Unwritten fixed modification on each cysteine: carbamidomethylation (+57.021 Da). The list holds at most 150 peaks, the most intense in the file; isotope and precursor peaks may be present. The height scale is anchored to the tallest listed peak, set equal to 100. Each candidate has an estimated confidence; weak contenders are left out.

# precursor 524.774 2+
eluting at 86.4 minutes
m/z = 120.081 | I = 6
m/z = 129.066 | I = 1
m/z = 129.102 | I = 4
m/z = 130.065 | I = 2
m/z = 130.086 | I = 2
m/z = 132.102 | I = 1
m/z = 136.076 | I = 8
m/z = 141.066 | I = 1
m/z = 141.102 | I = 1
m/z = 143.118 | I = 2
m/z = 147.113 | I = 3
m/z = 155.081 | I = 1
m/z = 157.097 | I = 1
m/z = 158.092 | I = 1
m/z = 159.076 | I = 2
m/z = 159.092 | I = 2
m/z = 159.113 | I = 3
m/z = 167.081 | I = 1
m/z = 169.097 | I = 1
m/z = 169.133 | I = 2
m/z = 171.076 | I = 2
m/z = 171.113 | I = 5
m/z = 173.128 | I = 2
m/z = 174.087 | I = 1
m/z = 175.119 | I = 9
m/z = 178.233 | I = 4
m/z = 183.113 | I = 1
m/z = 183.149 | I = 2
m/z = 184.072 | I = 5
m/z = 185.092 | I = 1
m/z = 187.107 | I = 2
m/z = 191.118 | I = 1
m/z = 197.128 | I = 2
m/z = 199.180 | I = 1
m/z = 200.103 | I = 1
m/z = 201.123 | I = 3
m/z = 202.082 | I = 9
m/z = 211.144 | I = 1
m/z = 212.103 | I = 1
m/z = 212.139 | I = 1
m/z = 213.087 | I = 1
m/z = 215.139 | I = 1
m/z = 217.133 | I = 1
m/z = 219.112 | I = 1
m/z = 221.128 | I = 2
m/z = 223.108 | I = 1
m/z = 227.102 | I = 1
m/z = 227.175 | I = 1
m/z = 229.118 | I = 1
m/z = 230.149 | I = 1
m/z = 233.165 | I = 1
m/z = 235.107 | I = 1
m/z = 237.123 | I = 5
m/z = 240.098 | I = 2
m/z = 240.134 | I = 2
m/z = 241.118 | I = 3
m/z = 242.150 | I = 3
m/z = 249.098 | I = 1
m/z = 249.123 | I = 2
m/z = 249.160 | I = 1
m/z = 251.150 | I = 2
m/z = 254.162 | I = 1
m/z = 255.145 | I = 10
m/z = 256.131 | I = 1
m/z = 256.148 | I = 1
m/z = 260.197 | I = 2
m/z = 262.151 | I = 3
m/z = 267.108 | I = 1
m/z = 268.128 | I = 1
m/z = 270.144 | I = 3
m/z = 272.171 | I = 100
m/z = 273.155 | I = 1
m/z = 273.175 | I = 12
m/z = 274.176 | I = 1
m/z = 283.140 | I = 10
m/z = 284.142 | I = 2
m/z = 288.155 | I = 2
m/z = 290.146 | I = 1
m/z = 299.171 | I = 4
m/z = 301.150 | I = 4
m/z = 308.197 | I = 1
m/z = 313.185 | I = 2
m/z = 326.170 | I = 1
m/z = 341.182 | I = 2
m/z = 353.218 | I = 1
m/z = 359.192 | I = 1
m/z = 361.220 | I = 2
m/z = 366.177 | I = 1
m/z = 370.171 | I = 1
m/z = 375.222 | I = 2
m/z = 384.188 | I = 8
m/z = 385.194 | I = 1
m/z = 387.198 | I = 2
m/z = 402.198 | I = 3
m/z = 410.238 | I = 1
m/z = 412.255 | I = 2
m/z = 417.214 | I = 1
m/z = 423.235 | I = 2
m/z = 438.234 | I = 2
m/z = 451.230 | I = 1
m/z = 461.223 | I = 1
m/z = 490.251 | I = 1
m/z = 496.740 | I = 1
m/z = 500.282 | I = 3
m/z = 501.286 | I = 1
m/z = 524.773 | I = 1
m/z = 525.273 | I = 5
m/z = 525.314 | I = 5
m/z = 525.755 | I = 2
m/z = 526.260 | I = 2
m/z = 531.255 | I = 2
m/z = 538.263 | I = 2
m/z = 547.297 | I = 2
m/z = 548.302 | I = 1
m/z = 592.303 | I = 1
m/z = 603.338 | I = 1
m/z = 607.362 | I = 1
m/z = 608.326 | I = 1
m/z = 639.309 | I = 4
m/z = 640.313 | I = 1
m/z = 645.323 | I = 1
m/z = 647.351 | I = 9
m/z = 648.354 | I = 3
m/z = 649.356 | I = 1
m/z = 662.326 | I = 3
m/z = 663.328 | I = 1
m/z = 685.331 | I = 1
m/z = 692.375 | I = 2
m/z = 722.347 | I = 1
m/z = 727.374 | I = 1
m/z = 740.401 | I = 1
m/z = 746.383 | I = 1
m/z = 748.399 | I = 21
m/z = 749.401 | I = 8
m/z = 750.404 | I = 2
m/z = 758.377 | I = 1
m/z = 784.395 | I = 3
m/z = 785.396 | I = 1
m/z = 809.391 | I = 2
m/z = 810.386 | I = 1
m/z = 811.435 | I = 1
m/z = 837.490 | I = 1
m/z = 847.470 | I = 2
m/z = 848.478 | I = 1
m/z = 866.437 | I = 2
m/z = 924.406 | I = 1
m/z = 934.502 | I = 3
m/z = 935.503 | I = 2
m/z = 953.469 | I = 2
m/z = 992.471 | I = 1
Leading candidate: [+43.0058]-ASVTFLDPR, very likely, 85%
Modified residues: carbamylation on the N-terminus
Explained intensity: 62%
Backbone bonds with an ion: 8 of 8
Protein's organism: Homo sapiens
Precursor neutral mass: 1047.533 Da
Order taken from the database: none
Fragment assignments: 175.119 y(1)+, 272.171 y(2)+, 387.198 y(3)+, 500.282 y(4)+, 647.351 y(5)+, 748.399 y(6)+, 847.470 y(7)+, 934.502 y(8)+, 202.082 b(2)+, 301.150 b(3)+, 402.198 b(4)+, 158.092 y(1)-NH3+, 254.162 y(2)-H2O+, 255.145 y(2)-NH3+, 370.171 y(3)-NH3+, 184.072 b(2)-H2O+, 283.140 b(3)-H2O+, 384.188 b(4)-H2O+, 531.255 b(5)-H2O+, 174.087 a(2)+, 273.155 a(3)+, 524.773 p++, 159.113 internal SV-CO, 169.097 internal SV-H2O, 173.128 internal VT-CO, 183.113 internal VT-H2O, 185.092 internal DP-CO, 187.107 internal SV, 201.123 internal VT, 213.087 internal DP, 221.128 internal TF-CO, 229.118 internal LD, 249.123 internal TF, 270.144 internal SVT-H2O, 288.155 internal SVT, 326.170 internal LDP, 120.081 imm F, 256.148 y(2)-NH3+ isotope, 273.175 y(2)+ isotope, 274.176 y(2)+ 2nd isotope, 284.142 b(3)-H2O+ isotope, 385.194 b(4)-H2O+ isotope, 501.286 y(4)+ isotope, 648.354 y(5)+ isotope, 649.356 y(5)+ 2nd isotope, 749.401 y(6)+ isotope, 750.404 y(6)+ 2nd isotope, 848.478 y(7)+ isotope, 935.503 y(8)+ isotope

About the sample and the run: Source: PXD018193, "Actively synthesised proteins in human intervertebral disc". The sample analysed here came from Homo sapiens. Sample details: material: annulus fibrosus; treatment: ex vivo explant culture with heavy arginine and lysine in hypoxia (1% oxygen); time: 7 days; medium: arginine- and lysine-free alpha-MEM with 10% dialysed FBS, Arg6 and Lys4. Cleavage enzyme: trypsin. Instrument = Orbitrap Fusion Lumos; fragmentation = HCD.